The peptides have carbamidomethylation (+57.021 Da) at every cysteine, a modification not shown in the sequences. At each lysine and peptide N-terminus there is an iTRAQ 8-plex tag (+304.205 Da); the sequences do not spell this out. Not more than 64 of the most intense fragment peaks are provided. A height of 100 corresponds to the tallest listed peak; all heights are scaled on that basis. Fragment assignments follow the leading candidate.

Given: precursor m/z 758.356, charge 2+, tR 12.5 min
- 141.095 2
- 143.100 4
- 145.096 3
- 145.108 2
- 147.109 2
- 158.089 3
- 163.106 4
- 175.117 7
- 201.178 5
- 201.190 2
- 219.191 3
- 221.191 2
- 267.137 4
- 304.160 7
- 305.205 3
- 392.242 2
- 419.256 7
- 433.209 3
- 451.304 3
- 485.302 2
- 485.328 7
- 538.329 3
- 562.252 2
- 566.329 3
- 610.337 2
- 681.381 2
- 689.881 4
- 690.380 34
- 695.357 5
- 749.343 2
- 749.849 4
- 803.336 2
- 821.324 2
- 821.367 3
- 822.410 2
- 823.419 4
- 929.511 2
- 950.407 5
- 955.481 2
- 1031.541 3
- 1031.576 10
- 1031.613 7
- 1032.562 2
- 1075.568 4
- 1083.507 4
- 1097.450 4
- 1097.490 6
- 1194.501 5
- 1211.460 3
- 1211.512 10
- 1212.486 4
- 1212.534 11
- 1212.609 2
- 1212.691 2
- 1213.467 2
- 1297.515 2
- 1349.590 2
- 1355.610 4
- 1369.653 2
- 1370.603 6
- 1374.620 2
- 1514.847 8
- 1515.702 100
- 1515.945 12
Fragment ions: y1 +R 175.117, y2 +E 304.160, y3 +E 433.209, y4 +E 562.252, y8 1097.450, b1 +N 419.256, b2 +F 566.329, b3 +E 695.357, b4 +Q 823.419, b6 +ME 1083.507, b7 +E 1212.534, y6-H2O 803.336, a2 538.329, prec-H2O^2 749.343, prec-NH3^2 749.849, prec 1515.702
What it could be: {"NFEQMEEER": "confident"}
Modified residues: only the fixed ones | Formula: C56[13C]7H98N17[15N]O23S | Monoisotopic mass: 1514.6978 Da | Explained intensity: 45% | Residues whose order the peaks leave open: none

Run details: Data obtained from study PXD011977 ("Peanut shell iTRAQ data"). Taxonomy: Arachis hypogaea. Sample details: run type: fraction series; material: shell; extract: high-pH reversed-phase peptide fraction; itraq channels: mixed treatment conditions. Digestion of the proteins employed trypsin. Data acquired on TripleTOF 5600.